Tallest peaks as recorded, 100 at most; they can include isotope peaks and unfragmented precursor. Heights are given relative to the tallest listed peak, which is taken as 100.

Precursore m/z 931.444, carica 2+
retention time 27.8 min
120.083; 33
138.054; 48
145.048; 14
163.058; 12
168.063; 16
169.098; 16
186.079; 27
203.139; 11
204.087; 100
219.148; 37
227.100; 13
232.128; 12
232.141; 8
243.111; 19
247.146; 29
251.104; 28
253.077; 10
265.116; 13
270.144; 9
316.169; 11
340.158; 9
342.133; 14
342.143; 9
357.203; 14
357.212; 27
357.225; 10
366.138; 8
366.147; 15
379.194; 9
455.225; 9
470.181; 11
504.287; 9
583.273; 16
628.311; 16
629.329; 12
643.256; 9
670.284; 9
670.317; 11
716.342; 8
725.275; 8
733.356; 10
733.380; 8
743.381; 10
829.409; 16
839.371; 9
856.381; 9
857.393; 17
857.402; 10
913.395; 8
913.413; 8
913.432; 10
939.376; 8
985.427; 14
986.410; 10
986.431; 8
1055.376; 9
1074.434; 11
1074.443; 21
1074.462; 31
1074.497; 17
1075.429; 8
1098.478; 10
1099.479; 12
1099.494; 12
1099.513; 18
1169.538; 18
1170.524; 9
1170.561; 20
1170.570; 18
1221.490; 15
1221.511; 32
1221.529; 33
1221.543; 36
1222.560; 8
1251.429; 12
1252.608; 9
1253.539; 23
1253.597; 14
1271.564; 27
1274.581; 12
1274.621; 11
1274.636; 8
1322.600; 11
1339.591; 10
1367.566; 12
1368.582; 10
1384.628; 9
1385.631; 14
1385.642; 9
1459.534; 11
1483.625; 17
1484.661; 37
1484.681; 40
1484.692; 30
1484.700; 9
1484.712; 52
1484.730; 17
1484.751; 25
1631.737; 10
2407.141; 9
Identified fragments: {"232.128": "y2", "379.194": "y3", "583.273": "b5", "670.317": "b6", "856.381": "b7", "913.413": "b8", "1098.478": "b10", "1169.538": "b11", "1384.628": "b13", "839.371": "b7-NH3", "1253.539": "b12-NH3", "1367.566": "b13-NH3", "120.083": "imm F", "1099.479": "b10 M+1", "1385.631": "b13 M+1", "1385.642": "b13 M+1"}
Possible sequences:
* IPEDQSWGGQATNVFVN (confidence 90%)
Formula: C82H120N22O28
Intensity explained: 13%
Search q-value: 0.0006
From protein: Retinoid-inducible serine carboxypeptidase (SCPEP1, Q9HB40)
Location: 324-340
Precursor neutral mass: 1860.873 Da

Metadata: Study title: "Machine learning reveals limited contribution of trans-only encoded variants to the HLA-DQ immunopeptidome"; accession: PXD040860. The sample derives from Homo sapiens. Experimental condition: run type: fraction series; strain: IHW09090; material: HLA-homozygous B lymphoblastoid cells; medium: RPMI with 15% fetal bovine serum and sodium pyruvate; extract: HLA-DQ-bound peptides (SPVL3 antibody affinity eluate); fraction: RP-HPLC fraction 22. Protease digestion: not performed. Spectra were acquired on TripleTOF 5600.